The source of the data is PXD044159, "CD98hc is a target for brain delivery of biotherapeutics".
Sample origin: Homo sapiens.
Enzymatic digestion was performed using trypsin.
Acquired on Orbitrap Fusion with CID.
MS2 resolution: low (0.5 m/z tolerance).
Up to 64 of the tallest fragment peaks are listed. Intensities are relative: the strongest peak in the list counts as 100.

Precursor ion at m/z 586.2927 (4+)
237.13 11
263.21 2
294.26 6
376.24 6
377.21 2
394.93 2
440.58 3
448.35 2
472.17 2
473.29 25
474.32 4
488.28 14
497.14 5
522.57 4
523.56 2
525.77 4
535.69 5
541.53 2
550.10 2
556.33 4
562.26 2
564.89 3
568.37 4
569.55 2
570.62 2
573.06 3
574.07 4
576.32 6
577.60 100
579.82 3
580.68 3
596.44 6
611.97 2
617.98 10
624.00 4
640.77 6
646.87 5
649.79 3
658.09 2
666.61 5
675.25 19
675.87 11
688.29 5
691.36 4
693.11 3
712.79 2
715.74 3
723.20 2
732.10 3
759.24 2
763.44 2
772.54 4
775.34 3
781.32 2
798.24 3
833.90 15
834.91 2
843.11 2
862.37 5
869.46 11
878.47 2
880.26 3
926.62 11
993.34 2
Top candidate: (+229.16)-C(+57.02)DQC(+57.02)SLGTFSLDAANPK(+229.16) - very strong, 99%
Molecular formula: C93[13C]8H162N24[15N]2O33S2 | Theoretical neutral mass: 2341.1448 Da | Explained intensity: 31% | Bonds covered: 6 of 16 | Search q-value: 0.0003
Ions assigned: y2^2+ (237.13) | y1 (376.24) | y1 isotope (377.21) | y2 (473.29) | y2 isotope (474.32) | y9^2+ (596.44) | y10^2+ (646.87) | y11^2+ (675.25) | y12^2+ (732.10) | b13-H2O^2+ (833.90) | b5-H2O (862.37) | b14-H2O^2+ (869.46) | b5 (880.26) | b15-H2O^2+ (926.62)